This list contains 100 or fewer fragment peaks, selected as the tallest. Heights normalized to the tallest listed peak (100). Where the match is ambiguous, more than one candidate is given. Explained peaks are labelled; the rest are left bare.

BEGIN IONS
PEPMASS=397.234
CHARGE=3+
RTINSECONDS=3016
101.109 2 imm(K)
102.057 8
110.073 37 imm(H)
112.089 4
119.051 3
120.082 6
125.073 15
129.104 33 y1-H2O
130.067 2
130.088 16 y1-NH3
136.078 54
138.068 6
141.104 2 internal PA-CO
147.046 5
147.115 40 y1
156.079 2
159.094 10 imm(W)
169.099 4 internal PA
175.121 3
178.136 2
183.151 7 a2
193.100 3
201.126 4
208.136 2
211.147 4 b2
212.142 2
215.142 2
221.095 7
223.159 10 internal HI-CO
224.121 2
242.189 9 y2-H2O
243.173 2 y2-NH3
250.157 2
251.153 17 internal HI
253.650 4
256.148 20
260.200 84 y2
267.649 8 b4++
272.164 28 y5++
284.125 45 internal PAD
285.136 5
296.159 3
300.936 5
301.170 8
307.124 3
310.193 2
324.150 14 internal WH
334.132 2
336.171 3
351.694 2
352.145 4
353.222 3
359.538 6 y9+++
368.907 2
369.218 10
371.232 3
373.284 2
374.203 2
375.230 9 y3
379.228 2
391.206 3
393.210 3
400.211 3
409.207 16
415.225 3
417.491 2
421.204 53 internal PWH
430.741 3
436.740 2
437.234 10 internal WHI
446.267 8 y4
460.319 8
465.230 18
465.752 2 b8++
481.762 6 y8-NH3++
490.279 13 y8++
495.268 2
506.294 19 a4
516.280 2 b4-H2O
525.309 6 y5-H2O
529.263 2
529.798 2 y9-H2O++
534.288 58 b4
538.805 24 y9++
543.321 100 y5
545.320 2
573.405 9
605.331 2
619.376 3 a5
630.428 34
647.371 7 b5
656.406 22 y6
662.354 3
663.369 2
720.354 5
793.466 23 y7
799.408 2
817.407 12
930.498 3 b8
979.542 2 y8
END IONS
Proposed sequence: LPWHIPADLK (secure)
Modifications: none; Formula: C58H88N14O13; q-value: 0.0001; Measured neutral mass: 1188.680 Da; Order taken from the database: none
Probable second peptide in the scan: YGLSLLK, 2+, precursor 397.25. Ions: 221.095 -> b2; 373.284 -> y3; 460.319 -> y4; 573.405 -> y5; 630.428 -> y6

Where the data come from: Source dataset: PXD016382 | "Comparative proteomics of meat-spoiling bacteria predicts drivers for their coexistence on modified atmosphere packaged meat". Recorded for this sample: material: bacterial cells; medium: meat simulation medium; time: exponential growth phase. Protease for the digest: trypsin. Which instrument and fragmentation? Q Exactive HF-X and HCD.